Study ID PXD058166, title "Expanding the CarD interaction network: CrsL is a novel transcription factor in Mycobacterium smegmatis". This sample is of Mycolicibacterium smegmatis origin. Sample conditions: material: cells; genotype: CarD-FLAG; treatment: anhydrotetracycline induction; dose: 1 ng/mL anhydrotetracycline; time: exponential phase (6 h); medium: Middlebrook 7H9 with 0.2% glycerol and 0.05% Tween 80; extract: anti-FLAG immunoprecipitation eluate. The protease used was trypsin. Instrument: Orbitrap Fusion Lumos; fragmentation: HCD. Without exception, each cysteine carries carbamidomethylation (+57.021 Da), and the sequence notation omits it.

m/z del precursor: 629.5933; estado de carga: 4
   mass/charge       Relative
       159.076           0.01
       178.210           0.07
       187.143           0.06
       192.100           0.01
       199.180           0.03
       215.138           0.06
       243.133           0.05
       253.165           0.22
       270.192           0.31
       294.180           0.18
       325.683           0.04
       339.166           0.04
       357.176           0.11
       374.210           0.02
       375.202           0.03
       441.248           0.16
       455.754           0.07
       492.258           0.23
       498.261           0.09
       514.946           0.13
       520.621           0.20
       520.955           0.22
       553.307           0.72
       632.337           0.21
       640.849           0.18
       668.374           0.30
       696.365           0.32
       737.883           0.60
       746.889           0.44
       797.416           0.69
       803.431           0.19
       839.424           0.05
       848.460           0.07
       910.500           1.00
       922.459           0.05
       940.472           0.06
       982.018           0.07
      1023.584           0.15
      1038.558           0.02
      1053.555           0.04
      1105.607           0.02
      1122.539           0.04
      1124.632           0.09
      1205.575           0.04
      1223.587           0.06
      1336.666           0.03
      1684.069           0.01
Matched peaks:
294.180: y2
441.248: y3
668.374: y5
797.416: y6
910.500: y7
455.754: y7++
1023.584: y8
1124.632: y9
270.192: b2
553.307: b5
325.683: b6++
374.210: b7++
848.460: b8
632.337: b12++
696.365: b13++
746.889: b14++
498.261: b14+++
803.431: b15++
253.165: b2-NH3
737.883: b14-H2O++
159.076: internal SA
187.143: internal TL-CO
215.138: internal TL
243.133: internal LE
339.166: internal LEN-H2O
357.176: internal LEN
375.202: internal NLF
Peptide call: LRPGEPPTKESAQTLLENLFFK (99%)
Modified residues: none
Chemical formula: C115H183N29O34
Theoretical neutral mass: 2514.3482 Da
Precursor error: -1.6 ppm
Explained intensity: 80%
Backbone bonds with an ion: 13 of 21
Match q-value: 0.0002
Precursor neutral mass: 2514.344 Da
Order not fixed by the main ion series: L1-R2, P3-E5, K9-A12, N18-L19, F21-K22